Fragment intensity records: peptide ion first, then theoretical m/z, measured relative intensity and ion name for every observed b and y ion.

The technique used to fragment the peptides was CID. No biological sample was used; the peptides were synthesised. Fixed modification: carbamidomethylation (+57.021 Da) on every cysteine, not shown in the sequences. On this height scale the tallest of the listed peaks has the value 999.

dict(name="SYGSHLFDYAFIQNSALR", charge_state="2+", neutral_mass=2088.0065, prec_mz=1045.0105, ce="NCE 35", mz=[395.156, 446.272, 510.285, 532.215, 535.733, 560.315, 571.251, 645.299, 649.330, 688.374, 701.327, 765.357, 779.407, 792.367, 801.458, 822.378, 847.936, 891.452, 901.413, 907.394, 919.963, 948.526, 957.955, 1001.495, 1019.563, 1070.458, 1141.495, 1182.627, 1288.563, 1297.654, 1401.647, 1444.722, 1529.706, 1557.806, 1643.749, 1694.865, 1730.781, 1801.818, 1914.902], y=[30, 50, 20, 110, 60, 110, 50, 340, 20, 390, 20, 50, 60, 210, 340, 30, 250, 130, 40, 639, 140, 529, 110, 220, 490, 170, 340, 749, 240, 689, 300, 999, 110, 370, 50, 20, 20, 30, 110], annotation=["b4", "y4", "y9++", "b5", "b9++", "y5", "b10++", "b6", "y11++", "y6", "b12++", "b13++", "y13++", "b7", "y7", "b14++", "y14++", "y15++", "b16++", "b8", "y16++", "y8", "b17++", "y17++", "y9", "b9", "b10", "y10", "b11", "y11", "b12", "y12", "b13", "y13", "b14", "y14", "b15", "b16", "b17"])

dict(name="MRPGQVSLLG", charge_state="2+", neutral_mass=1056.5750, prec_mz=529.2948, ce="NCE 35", mz=[189.123, 288.149, 389.239, 435.237, 442.223, 488.308, 491.779, 570.282, 669.350, 756.382, 770.441, 869.466], y=[60, 100, 20, 190, 10, 20, 999, 10, 40, 20, 130, 150], annotation=["y2", "b2", "y4", "b8++", "b4", "y5", "b9++", "b5", "b6", "b7", "y8", "b8"])

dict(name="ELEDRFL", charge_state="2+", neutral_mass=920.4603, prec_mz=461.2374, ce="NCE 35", mz=[132.102, 243.134, 279.170, 322.156, 340.174, 372.177, 395.690, 396.716, 435.271, 550.298, 643.305, 679.341, 790.373], y=[148, 407, 444, 37, 518, 333, 703, 333, 518, 999, 74, 555, 222], annotation=["y1", "b2", "y2", "b5++", "y5++", "b3", "b6++", "y6++", "y3", "y4", "b5", "y5", "b6"])

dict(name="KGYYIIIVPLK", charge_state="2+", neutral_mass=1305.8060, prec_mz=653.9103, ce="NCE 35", mz=[260.197, 349.187, 357.250, 426.255, 456.318, 475.789, 512.250, 524.315, 569.402, 580.858, 625.334, 682.486, 738.419, 795.570, 851.503, 950.571, 958.634, 1047.624, 1121.697, 1160.708, 1178.718], y=[30, 40, 619, 20, 190, 30, 100, 30, 120, 20, 190, 280, 130, 220, 230, 999, 190, 20, 110, 190, 509], annotation=["y2", "b3", "y3", "b7++", "y4", "b8++", "b4", "b9++", "y5", "b10++", "b5", "y6", "b6", "y7", "b7", "b8", "y8", "b9", "y9", "b10", "y10"])

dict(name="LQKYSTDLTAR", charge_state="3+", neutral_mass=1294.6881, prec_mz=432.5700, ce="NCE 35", mz=[175.119, 230.648, 242.150, 246.156, 288.161, 338.685, 347.204, 361.198, 370.245, 382.201, 418.711, 460.288, 463.733, 475.253, 525.777, 527.780, 533.308, 561.295, 575.315, 591.809, 620.340, 676.362, 721.388, 763.394, 836.415, 926.458], y=[70, 20, 140, 40, 30, 30, 290, 50, 20, 20, 140, 230, 50, 40, 20, 999, 30, 30, 180, 360, 200, 20, 20, 30, 20, 40], annotation=["y1", "y4++", "b2", "y2", "y5++", "y6++", "y3", "b6++", "b3", "y7++", "b7++", "y4", "y8++", "b8++", "b9++", "y9++", "b4", "b10++", "y5", "y10++", "b5", "y6", "b6", "y7", "b7", "y8"])

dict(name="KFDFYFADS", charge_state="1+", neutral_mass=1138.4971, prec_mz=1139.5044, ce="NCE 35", mz=[391.198, 439.182, 538.266, 701.329, 749.314, 848.398, 919.435, 1011.409, 1034.462], y=[40, 20, 50, 170, 20, 270, 390, 20, 999], annotation=["b3", "y4", "b4", "b5", "y6", "b6", "b7", "y8", "b8"])

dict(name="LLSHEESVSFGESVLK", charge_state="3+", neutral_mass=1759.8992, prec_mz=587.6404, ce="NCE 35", mz=[227.175, 260.197, 359.265, 390.219, 398.695, 433.735, 446.297, 448.230, 451.266, 483.269, 491.746, 526.785, 565.280, 575.340, 580.309, 632.361, 658.312, 701.828, 709.352, 724.357, 751.362, 767.873, 779.430, 796.384, 807.904, 824.415, 866.462, 895.452, 965.530, 982.484], y=[20, 30, 20, 280, 20, 579, 90, 100, 10, 110, 190, 10, 230, 270, 20, 999, 60, 20, 40, 30, 80, 170, 410, 100, 120, 30, 490, 290, 30, 140], annotation=["b2", "y2", "y3", "y7++", "b7++", "y8++", "y4", "b8++", "b4", "y9++", "b9++", "y10++", "b10++", "y5", "b5", "y6", "b12++", "b13++", "b6", "y13++", "b14++", "y14++", "y7", "b7", "b15++", "y15++", "y8", "b8", "y9", "b9"])